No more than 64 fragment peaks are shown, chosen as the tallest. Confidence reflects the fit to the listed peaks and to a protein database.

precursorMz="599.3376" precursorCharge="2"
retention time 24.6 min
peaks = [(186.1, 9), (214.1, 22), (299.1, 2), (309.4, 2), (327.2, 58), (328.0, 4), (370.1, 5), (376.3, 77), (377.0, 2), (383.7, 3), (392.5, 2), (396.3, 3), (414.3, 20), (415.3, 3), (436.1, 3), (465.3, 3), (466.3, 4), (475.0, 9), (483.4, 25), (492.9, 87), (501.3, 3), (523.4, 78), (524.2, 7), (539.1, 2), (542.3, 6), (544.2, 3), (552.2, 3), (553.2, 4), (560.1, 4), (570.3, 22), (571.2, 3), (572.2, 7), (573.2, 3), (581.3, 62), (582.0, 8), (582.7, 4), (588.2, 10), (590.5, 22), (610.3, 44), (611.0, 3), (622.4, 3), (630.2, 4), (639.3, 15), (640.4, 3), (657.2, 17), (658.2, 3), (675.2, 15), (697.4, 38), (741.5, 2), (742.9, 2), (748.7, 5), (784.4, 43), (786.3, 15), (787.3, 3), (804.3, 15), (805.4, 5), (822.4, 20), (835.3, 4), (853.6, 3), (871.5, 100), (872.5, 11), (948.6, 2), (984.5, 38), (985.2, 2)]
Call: NVISSSSFK(+229.16)
Assignment confidence: high
Could also be: -
Mods: a TMT 6/10/11-plex tag on K9
Backbone bonds with an ion: 8 of 8
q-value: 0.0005
Precursor neutral mass: 1196.661 Da
Explained peaks: {"376.3": "y1", "523.4": "y2", "610.3": "y3", "697.4": "y4", "784.4": "y5", "871.5": "y6", "984.5": "y7", "492.9": "y7^2+", "542.3": "y8^2+", "214.1": "b2", "327.2": "b3", "414.3": "b4", "501.3": "b5", "588.2": "b6", "675.2": "b7", "822.4": "b8", "483.4": "b5-H2O", "570.3": "b6-H2O", "804.3": "b8-H2O", "186.1": "a2", "299.1": "a3", "590.5": "parent-H2O^2+", "415.3": "b4 isotope", "524.2": "y2 isotope", "872.5": "y6 isotope"}

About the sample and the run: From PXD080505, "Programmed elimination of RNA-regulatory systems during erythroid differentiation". Organisms in this study: Homo sapiens and Mus musculus. The sample: material: sorted blood reticulocytes; method: TMT multiplexed, SPS-MS3 with FAIMS; fraction: BPRP fraction 03. For digestion, trypsin was used. Fragmentation = CID. The fragment scans are low resolution (about ±0.5 m/z).